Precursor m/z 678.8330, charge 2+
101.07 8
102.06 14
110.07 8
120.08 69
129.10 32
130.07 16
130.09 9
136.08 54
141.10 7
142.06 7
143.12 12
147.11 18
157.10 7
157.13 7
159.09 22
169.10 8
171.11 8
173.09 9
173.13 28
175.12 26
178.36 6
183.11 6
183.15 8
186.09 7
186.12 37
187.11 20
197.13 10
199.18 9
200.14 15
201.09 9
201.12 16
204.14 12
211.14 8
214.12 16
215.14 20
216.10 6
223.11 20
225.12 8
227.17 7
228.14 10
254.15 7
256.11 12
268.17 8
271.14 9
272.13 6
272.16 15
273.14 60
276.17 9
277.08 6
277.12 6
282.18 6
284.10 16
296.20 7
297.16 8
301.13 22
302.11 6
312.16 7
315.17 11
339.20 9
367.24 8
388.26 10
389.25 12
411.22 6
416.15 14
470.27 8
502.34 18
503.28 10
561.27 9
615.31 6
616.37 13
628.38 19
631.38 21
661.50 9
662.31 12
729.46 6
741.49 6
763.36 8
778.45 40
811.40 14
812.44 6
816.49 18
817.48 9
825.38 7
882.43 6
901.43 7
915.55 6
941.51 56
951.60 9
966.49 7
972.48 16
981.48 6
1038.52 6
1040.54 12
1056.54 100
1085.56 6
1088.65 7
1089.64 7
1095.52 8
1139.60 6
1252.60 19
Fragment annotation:
m/z 175.12: y1 +R
m/z 276.17: y2 +T
m/z 389.25: y3 +L
m/z 502.34: y4 +I
m/z 631.38: y5 +E
m/z 778.45: y6 +F
m/z 941.51: y7 +Y
m/z 1056.54: y8 +D
m/z 301.13: b2 +NW
m/z 416.15: b3 +D
m/z 1038.52: y8-H2O
m/z 284.10: b2-NH3
m/z 273.14: a2
m/z 102.06: imm. E
m/z 120.08: imm. F
m/z 136.08: imm. Y
m/z 159.09: imm. W
Interpretation: NWDYFEILTR 99%
Modifications: none | Formula: C64H89N15O18 | Mass error: +0.3 ppm | Taxon: Vibrio cholerae

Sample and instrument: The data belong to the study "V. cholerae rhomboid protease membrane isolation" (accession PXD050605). The sample material stems from Vibrio cholerae O1 biovar El Tor str. N16961. Sample details: strain: N16961; material: membrane fraction; fraction: gel band 10. Digestion: trypsin. The instrument in this experiment was Orbitrap Fusion Lumos.